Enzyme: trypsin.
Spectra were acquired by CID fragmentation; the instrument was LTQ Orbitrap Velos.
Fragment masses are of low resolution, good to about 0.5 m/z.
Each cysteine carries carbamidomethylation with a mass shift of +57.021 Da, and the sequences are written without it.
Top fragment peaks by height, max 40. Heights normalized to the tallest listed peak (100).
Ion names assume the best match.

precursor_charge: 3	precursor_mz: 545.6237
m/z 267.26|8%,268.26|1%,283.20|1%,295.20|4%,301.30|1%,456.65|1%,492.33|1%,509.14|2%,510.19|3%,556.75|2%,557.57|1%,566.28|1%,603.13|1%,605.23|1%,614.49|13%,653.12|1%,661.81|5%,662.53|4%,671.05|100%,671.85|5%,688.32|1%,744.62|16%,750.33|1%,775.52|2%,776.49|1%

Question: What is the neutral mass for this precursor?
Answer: It is 1633.849 Da, since (m/z − 1.00728) × 3 gives that value.

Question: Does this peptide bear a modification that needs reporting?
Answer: None.

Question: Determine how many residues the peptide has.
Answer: Residues: 15.

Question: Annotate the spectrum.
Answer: 775.52 y(8) | 556.75 y(11)++ +SLH | 671.05 y(13)++ +LD | 744.62 y(14)++ +F | 295.20 b(2) +FF | 510.19 b(9)++ | 661.81 y(13)-H2O++ | 267.26 a(2) | 614.49 y(12)++ or b(11)-H2O++ | 776.49 y(8) M+1

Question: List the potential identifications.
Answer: FFLDSLHSALNSGVK
Reliability: almost certain
Lower-ranked matches: none

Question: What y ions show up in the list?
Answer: y8, y11, y13 and y14.